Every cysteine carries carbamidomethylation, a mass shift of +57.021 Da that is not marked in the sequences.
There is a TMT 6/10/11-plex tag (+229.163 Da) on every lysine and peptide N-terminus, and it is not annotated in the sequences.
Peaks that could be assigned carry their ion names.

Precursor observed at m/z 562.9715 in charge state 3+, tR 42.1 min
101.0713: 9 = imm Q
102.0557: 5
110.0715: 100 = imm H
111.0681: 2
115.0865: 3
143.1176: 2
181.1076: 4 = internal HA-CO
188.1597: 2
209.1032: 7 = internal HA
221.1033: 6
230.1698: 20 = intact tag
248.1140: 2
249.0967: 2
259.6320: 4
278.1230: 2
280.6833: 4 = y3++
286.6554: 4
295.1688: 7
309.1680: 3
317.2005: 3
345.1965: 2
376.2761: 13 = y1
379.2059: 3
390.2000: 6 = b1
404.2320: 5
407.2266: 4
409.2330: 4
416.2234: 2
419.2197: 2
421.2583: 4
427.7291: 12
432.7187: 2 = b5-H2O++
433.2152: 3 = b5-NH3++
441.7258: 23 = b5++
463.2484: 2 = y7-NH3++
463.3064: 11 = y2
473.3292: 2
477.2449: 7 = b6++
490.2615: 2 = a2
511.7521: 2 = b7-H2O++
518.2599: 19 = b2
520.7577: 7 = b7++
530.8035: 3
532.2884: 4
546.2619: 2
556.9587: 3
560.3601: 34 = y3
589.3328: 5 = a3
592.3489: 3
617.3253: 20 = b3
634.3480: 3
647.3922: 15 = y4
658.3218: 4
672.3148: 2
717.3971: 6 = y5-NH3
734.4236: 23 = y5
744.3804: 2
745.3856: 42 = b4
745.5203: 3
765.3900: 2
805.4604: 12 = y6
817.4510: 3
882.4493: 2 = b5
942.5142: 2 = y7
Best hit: CQVQHASSPSK
Chance of being right: 99%
Molecular formula: C65[13C]8H121N19[15N]2O22S
Monoisotopic mass: 1685.8925 Da
Error: +0.1 ppm
Intensity explained: 77%
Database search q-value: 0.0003
Residues whose order the peaks leave open: none

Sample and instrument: The sample was taken from Canis lupus familiaris. Sample conditions: material: cerebrospinal fluid. Digestion enzyme: trypsin. Data were collected on Q Exactive Plus.